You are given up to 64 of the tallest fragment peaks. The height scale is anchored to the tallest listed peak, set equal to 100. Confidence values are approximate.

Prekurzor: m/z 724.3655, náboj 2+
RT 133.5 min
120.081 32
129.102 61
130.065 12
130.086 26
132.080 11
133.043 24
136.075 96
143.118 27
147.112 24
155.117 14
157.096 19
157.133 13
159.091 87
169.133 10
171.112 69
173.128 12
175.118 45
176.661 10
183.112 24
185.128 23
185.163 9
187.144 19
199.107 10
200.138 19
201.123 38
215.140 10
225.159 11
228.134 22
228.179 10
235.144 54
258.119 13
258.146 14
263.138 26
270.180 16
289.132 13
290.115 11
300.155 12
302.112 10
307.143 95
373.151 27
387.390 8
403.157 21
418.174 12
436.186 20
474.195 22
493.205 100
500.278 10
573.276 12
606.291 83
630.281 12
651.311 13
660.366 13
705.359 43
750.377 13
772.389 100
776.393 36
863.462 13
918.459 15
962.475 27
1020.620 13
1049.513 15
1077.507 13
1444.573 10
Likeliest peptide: IGVTDWAVLGEC[+57.0215]K, probability 99%
Mods: carbamidomethylation on C12
Monoisotopic mass: 1446.7177 Da
Precursor mass error: -0.9 ppm
Matched intensity: 58%
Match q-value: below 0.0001
Protein match: Isoleucine--tRNA ligase (ileS, B4F2T5)
Residues: 284-296
Neutral mass: 1446.716 Da
Residues whose order the peaks leave open: I1-G2
Labelled peaks: 129.102 (y1-H2O), 130.086 (y1-NH3), 133.043 (imm(C(cam))), 143.118 (a2), 147.112 (y1), 157.096 (GV internal), 159.091 (imm(W)), 171.112 (b2), 173.128 (VT-CO internal), 183.112 (VT-H2O internal), 201.123 (VT internal), 258.146 (GVT internal), 270.180 (b3), 289.132 (y2-H2O), 290.115 (y2-NH3), 300.155 (LGE internal), 302.112 (DW internal), 307.143 (y2), 373.151 (DWA internal), 403.157 (TDW internal), 418.174 (y3-H2O), 436.186 (y3), 474.195 (TDWA internal), 493.205 (y4), 606.291 (y5), 705.359 (y6), 776.393 (y7), 962.475 (y8), 1077.507 (y9)

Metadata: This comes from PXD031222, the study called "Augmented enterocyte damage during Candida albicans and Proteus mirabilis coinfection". Species in the dataset: Candida albicans and Proteus mirabilis HI4320. Recorded for this sample: strain: HI4320; medium: KBM cell culture medium; treatment: none (unconditioned medium); time: 5 h. The protease here was trypsin. MS used: Q Exactive HF.